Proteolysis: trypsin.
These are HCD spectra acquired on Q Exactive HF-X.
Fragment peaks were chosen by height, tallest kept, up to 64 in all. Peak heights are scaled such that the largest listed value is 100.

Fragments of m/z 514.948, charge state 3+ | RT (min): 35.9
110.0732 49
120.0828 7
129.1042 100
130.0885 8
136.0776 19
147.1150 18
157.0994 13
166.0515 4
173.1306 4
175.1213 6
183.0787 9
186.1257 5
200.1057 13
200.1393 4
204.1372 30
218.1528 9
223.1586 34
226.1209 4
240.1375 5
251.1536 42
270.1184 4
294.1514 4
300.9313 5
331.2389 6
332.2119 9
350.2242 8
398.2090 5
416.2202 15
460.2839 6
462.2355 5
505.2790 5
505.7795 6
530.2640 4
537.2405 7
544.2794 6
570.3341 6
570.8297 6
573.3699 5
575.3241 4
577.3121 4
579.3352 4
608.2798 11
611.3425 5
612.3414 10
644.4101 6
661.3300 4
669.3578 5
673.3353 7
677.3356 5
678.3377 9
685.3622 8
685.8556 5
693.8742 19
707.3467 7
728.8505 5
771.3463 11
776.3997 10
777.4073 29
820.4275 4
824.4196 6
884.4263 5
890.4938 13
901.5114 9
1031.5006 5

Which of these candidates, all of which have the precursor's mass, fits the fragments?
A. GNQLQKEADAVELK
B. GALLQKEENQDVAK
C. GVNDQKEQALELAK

Pick C, GVNDQKEQALELAK.

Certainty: almost certain, 99%
Ions assigned: [(147.1150, "y1"), (218.1528, "y2"), (331.2389, "y3"), (460.2839, "y4"), (573.3699, "y5"), (644.4101, "y6"), (901.5114, "y8"), (579.3352, "y10(2+)"), (693.8742, "y12(2+)"), (157.0994, "b2"), (130.0885, "y1-NH3"), (570.3341, "y10-H2O(2+)"), (570.8297, "y10-NH3(2+)"), (685.3622, "y12-NH3(2+)"), (129.1042, "a2")]
Probably co-isolated: AQADKFLYANEM(+15.99)K, charge 3, m/z 515.59; its peaks: b2 200.1057, y2 294.1514, y4 537.2405, y5 608.2798, y6 771.3463, y7 884.4263, y8 1031.5006